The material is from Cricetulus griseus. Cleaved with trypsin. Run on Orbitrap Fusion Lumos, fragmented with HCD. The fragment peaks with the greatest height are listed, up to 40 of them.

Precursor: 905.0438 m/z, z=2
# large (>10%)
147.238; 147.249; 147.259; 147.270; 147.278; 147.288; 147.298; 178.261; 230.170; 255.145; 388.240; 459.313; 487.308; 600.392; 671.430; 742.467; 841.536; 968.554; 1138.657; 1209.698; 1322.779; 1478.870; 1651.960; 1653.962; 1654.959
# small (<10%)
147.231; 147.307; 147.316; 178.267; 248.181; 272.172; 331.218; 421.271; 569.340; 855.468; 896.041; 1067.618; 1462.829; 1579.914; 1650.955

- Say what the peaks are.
  y_2 (272.17), y_5 (569.34), y_8 (855.47), y_9 (968.55), y_10 (1067.62), y_11 (1138.66), y_12 (1209.70), y_13 (1322.78), y_15 (1478.87), b_1 (331.22), b_2 (388.24), b_3 (487.31), b_4 (600.39), b_5 (671.43), b_6 (742.47), b_7 (841.54), y_2-17 (255.15), a_3 (459.31), precursor-18^2+ (896.04), intact tag (230.17)

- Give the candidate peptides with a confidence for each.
  1) (tmt)-TGVLAAVLASQPSIPR | confident, 99%

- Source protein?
  RalBP1 associated Eps domain containing protein (Reps1, A0A8C2MZM2), residues 724 to 739 (shared; other genes: 2).

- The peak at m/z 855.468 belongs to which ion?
  Peak at m/z 855.468, assigned y_8: the last 8 residues (ASQPSIPR), charge 1+.

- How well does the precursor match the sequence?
  +0.4 ppm, based on a calculated m/z of 905.0434.